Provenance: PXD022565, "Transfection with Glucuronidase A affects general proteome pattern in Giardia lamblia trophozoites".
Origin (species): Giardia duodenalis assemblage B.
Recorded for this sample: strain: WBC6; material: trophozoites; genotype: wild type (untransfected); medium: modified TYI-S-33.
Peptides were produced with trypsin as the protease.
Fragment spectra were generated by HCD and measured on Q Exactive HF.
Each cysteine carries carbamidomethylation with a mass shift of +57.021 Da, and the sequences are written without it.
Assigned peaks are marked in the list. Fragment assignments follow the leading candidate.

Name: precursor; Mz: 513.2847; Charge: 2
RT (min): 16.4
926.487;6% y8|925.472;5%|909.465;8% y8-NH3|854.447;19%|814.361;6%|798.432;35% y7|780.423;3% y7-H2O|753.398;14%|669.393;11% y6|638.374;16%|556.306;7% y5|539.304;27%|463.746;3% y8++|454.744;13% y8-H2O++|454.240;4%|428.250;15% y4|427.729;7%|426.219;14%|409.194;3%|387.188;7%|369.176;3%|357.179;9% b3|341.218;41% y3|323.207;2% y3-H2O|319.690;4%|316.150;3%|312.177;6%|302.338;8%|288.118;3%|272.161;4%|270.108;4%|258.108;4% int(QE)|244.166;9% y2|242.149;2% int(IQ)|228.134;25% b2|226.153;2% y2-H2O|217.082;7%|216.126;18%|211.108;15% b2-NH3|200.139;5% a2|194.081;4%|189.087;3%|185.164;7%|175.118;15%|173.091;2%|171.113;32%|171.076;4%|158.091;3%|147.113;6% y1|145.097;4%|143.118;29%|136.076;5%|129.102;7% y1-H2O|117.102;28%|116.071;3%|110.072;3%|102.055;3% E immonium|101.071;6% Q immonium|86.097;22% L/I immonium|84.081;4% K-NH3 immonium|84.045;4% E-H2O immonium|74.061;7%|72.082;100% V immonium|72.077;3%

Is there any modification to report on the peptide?
None.

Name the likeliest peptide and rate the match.
VQEIQSPPK
Posterior probability: 99%
Close rivals: none
Looks chimeric with: VATDVINHR [z=2] - b2 171.113 | y1 175.118 | b3 272.161 | y2 312.177 | b4 387.188 | y3 426.219 | y4 539.304 | y5 638.374 | y6 753.398 | y7 854.447